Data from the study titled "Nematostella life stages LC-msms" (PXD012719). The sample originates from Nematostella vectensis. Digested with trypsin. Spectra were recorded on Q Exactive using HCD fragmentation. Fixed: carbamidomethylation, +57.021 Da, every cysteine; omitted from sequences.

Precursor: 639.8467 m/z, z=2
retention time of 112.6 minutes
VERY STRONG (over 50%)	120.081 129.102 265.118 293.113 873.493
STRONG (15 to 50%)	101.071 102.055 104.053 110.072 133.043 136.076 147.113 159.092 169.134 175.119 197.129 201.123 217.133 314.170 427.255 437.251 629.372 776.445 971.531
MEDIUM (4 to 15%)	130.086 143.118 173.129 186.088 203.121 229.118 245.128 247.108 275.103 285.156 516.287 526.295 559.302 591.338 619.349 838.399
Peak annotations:
mz,ion
102.055,a1
120.081,F immonium
136.076,Y immonium
175.119,y1
217.133,int. PF-CO
245.128,int. PF
265.118,a2
275.103,b2-H2O
293.113,b2
437.251,y7++
516.287,y4
629.372,y5
776.445,y6
873.493,y7
Suggested sequence: EYLPFLNNLR
Estimated confidence: high
Modified residues: none; Formula: C60H91N15O16; Error: +1.6 ppm; Share of listed intensity explained: 54%; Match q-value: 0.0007; Taxon: Nematostella vectensis